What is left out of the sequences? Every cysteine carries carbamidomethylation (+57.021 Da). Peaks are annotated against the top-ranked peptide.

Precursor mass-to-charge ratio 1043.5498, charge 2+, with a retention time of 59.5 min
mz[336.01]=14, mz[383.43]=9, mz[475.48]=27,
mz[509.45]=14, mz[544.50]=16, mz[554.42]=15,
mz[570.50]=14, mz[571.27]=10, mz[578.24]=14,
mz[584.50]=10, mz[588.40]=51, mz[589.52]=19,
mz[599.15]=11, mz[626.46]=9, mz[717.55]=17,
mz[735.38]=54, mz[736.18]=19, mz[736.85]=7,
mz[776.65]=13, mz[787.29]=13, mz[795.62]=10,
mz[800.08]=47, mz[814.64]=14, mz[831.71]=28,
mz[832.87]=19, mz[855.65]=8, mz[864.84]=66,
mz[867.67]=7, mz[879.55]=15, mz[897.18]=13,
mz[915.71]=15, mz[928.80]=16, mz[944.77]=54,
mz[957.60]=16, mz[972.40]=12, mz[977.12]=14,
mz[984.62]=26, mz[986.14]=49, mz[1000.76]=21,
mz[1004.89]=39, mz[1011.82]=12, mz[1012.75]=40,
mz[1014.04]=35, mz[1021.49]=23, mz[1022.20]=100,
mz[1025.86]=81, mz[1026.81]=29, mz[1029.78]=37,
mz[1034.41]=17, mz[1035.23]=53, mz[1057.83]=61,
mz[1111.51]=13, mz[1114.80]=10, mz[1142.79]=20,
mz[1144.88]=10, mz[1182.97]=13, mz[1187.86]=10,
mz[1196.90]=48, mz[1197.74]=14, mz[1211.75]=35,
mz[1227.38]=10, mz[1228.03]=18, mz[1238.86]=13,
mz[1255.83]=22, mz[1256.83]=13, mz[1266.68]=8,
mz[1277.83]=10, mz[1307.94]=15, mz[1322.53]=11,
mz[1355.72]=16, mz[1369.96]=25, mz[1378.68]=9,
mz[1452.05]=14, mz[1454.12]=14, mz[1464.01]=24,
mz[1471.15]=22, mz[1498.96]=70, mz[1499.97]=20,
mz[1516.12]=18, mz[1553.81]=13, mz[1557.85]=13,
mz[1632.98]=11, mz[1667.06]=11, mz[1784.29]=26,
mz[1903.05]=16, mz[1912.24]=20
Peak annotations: 475.48: y4 | 588.40: y5 +L | 831.71: y7 +NE | 944.77: y8 +I | 1057.83: y9 +L | 800.08: y13(2+) | 864.84: y14(2+) +E | 1029.78: b8 | 1142.79: b9 +L | 1255.83: b10 +I | 1369.96: b11 +N | 1498.96: b12 +E | 1784.29: b15 +LTA | 1912.24: b16 +Q | 814.64: y7-NH3 | 1196.90: y10-NH3 | 1452.05: y12-H2O | 855.65: b7-H2O | 1238.86: b10-NH3 | 1114.80: a9 | 717.55: y6 or a6 | 832.87: y7 13C | 1197.74: y10-NH3 13C | 1256.83: b10 13C | 1499.97: b12 13C
Proposed sequence: TKEEEQQRLINELTAQR, probability 99%
Elemental formula: C86H148N28O32
Monoisotopic mass: 2085.0814 Da
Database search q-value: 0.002
Protein match: Myosin-1 (Myh1, Q5SX40)
Protein positions: 1268-1284
Neutral mass: 2085.085 Da

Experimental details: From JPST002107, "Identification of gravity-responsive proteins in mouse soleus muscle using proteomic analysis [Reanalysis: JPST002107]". The biological source of the sample is Mus musculus. Proteolytic enzyme: trypsin. These are CID spectra acquired on LTQ Orbitrap Elite. Fragment masses are of low resolution, good to about 0.5 m/z.